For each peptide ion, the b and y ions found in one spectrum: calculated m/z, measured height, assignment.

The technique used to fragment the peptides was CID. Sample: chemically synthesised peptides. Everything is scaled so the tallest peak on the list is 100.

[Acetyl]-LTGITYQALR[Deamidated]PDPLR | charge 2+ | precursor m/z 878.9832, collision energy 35
314.171 / 1 (b3)
385.256 / 13 (y3)
427.255 / 2 (b4)
528.303 / 3 (b5)
597.336 / 100 (y5)
665.859 / 2 (y11 2+)
691.366 / 4 (b6)
735.385 / 2 (b13 2+)
754.421 / 25 (y6)
801.436 / 2 (y14 2+)
819.425 / 4 (b7)
867.505 / 5 (y7)
890.462 / 36 (b8)
938.542 / 4 (y8)
1003.546 / 63 (b9)
1066.600 / 3 (y9)
1160.631 / 4 (b10)
1229.664 / 1 (y10)
1330.711 / 3 (y11)
1372.711 / 1 (b12)

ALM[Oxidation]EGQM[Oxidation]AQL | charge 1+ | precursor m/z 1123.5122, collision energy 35
461.206 / 2 (b4)
478.233 / 2 (y4)
518.228 / 1 (b5)
606.292 / 3 (y5)
646.286 / 13 (b6)
663.313 / 9 (y6)
792.356 / 9 (y7)
793.322 / 27 (b7)
864.359 / 54 (b8)
939.391 / 24 (y8)
992.418 / 100 (b9)

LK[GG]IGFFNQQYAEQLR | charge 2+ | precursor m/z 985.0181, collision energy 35
288.203 / 3 (y2)
356.229 / 18 (b2)
416.262 / 17 (y3)
469.313 / 32 (b3)
526.335 / 5 (b4)
545.304 / 22 (y4)
616.341 / 38 (y5)
648.820 / 1 (y10 2+)
673.403 / 18 (b5)
722.354 / 1 (y11 2+)
779.405 / 46 (y6)
807.407 / 16 (y13 2+)
820.472 / 24 (b6)
897.962 / 2 (b14 2+)
907.463 / 30 (y7)
928.476 / 41 (y14 2+)
934.515 / 15 (b7)
1035.522 / 27 (y8)
1062.573 / 12 (b8)
1149.565 / 51 (y9)
1190.632 / 17 (b9)
1296.633 / 59 (y10)
1353.695 / 17 (b10)
1424.732 / 12 (b11)
1443.702 / 19 (y11)
1500.723 / 100 (y12)
1553.775 / 13 (b12)
1613.807 / 87 (y13)
1681.833 / 6 (b13)
1794.917 / 9 (b14)

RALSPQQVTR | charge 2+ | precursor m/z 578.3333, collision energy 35
175.119 / 25 (y1)
276.167 / 6 (y2)
327.190 / 12 (b6 2+)
341.230 / 19 (b3)
391.219 / 12 (b7 2+)
428.262 / 50 (b4)
440.754 / 12 (b8 2+)
491.277 / 12 (b9 2+)
525.314 / 6 (b5)
653.373 / 38 (b6)
728.405 / 56 (y6)
781.432 / 56 (b7)
815.437 / 38 (y7)
880.500 / 62 (b8)
928.521 / 56 (y8)
981.548 / 62 (b9)
999.558 / 100 (y9)

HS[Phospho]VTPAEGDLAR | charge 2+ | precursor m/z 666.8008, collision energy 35
246.156 / 2 (y2)
305.065 / 11 (b2)
330.669 / 3 (y6 2+)
359.240 / 26 (y3)
404.133 / 2 (b3)
414.714 / 3 (y8 2+)
465.238 / 2 (y9 2+)
487.684 / 6 (b9 2+)
505.181 / 5 (b4)
514.772 / 2 (y10 2+)
531.289 / 22 (y5)
544.226 / 2 (b10 2+)
579.745 / 2 (b11 2+)
598.271 / 2 (y11 2+)
602.233 / 5 (b5)
660.331 / 8 (y6)
673.271 / 1 (b6)
731.368 / 3 (y7)
802.313 / 7 (b7)
828.421 / 100 (y8)
859.335 / 1 (b8)
929.469 / 34 (y9)
974.362 / 8 (b9)
1028.537 / 25 (y10)
1087.446 / 2 (b10)
1158.483 / 2 (b11)
1195.535 / 10 (y11)

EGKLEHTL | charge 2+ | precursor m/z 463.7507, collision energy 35
233.150 / 33 (y2)
370.208 / 33 (y3)
398.203 / 100 (b7 2+)
399.229 / 50 (y7 2+)

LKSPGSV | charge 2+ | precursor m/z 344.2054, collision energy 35
118.086 / 12 (y1)
205.118 / 8 (y2)
242.186 / 51 (b2)
262.140 / 3 (y3)
285.666 / 10 (b6 2+)
287.663 / 2 (y6 2+)
329.218 / 12 (b3)
359.193 / 10 (y4)
426.271 / 3 (b4)
446.225 / 100 (y5)
483.293 / 5 (b5)
570.325 / 27 (b6)
574.320 / 72 (y6)

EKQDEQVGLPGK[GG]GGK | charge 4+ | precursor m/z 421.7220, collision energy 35
129.576 / 1 (b2 2+)
147.113 / 1 (y1)
204.134 / 2 (y2)
258.145 / 1 (b2)
261.156 / 6 (y3)
276.496 / 2 (y8 3+)
309.519 / 11 (y9 3+)
315.640 / 3 (b5 2+)
329.188 / 91 (y6 2+)
352.205 / 18 (y10 3+)
379.669 / 7 (b6 2+)
386.203 / 11 (b3)
395.219 / 5 (y11 3+)
414.240 / 100 (y8 2+)
429.204 / 1 (b7 2+)
457.714 / 3 (b8 2+)
463.775 / 65 (y9 2+)
475.244 / 1 (b12 3+)
476.248 / 2 (y13 3+)
494.251 / 3 (b13 3+)
501.230 / 4 (b4)
503.294 / 7 (y4)
513.258 / 8 (b14 3+)
514.256 / 4 (b9 2+)
518.946 / 6 (y14 3+)
527.804 / 16 (y10 2+)
560.315 / 3 (y5)
592.325 / 2 (y11 2+)
630.273 / 5 (b5)
657.368 / 18 (y6)
758.332 / 1 (b6)

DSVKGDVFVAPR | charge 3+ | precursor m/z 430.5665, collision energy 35
172.108 / 2 (y3 2+)
175.119 / 3 (y1)
203.066 / 2 (b2)
221.642 / 19 (y4 2+)
272.172 / 25 (y2)
295.176 / 46 (y5 2+)
302.135 / 1 (b3)
343.209 / 100 (y3)
344.711 / 18 (y6 2+)
351.177 / 5 (b7 2+)
402.224 / 4 (y7 2+)
424.711 / 10 (b8 2+)
442.277 / 96 (y4)
474.245 / 59 (b9 2+)
494.782 / 4 (y9 2+)
509.764 / 19 (b10 2+)
544.317 / 10 (y10 2+)
589.346 / 14 (y5)
602.278 / 4 (b6)
701.346 / 78 (b7)
848.415 / 45 (b8)

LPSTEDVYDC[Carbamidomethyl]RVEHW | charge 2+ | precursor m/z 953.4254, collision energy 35
342.156 / 10 (y2)
399.224 / 3 (b4)
471.199 / 4 (y3)
528.266 / 4 (b5)
570.267 / 3 (y4)
582.748 / 1 (y8 2+)
632.282 / 5 (y9 2+)
643.293 / 18 (b6)
689.796 / 5 (y10 2+)
718.330 / 1 (b12 2+)
726.368 / 9 (y5)
742.362 / 7 (b7)
754.317 / 3 (y11 2+)
782.851 / 6 (b13 2+)
804.841 / 18 (y12 2+)
848.357 / 58 (y13 2+)
851.380 / 88 (b14 2+)
886.399 / 100 (y6)
896.883 / 42 (y14 2+)
905.425 / 5 (b8)
1001.426 / 27 (y7)
1020.452 / 42 (b9)
1164.489 / 49 (y8)
1180.483 / 1 (b10)
1263.557 / 38 (y9)
1336.584 / 7 (b11)
1378.584 / 20 (y10)
1435.652 / 10 (b12)
1507.627 / 7 (y11)
1564.695 / 32 (b13)
1608.675 / 5 (y12)
1695.707 / 7 (y13)

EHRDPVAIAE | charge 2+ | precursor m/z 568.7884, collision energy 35
219.098 / 15 (y2)
267.109 / 2 (b2)
332.182 / 5 (y3)
367.683 / 2 (b6 2+)
403.219 / 19 (y4)
423.210 / 2 (b3)
459.743 / 100 (b8 2+)
495.262 / 93 (b9 2+)
502.287 / 1 (y5)
504.267 / 10 (y9 2+)
538.237 / 8 (b4)
599.340 / 4 (y6)
635.290 / 1 (b5)
714.367 / 7 (y7)
734.358 / 8 (b6)
805.395 / 17 (b7)
870.468 / 4 (y8)
918.479 / 23 (b8)
989.516 / 3 (b9)

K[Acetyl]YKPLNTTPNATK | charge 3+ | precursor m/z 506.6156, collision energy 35
248.160 / 1 (y2)
265.650 / 5 (y5 2+)
316.174 / 2 (y6 2+)
334.176 / 3 (b2)
336.708 / 3 (b5 2+)
366.698 / 1 (y7 2+)
393.729 / 4 (b6 2+)
423.719 / 1 (y8 2+)
433.241 / 1 (y4)
444.253 / 10 (b7 2+)
462.271 / 1 (b3)
480.261 / 3 (y9 2+)
494.777 / 100 (b8 2+)
530.293 / 66 (y5)
592.835 / 4 (y11 2+)
631.341 / 12 (y6)
672.408 / 7 (b5)
674.367 / 2 (y12 2+)
686.367 / 1 (b12 2+)
732.389 / 12 (y7)
786.451 / 6 (b6)
846.432 / 2 (y8)
887.499 / 1 (b7)
988.546 / 1 (b8)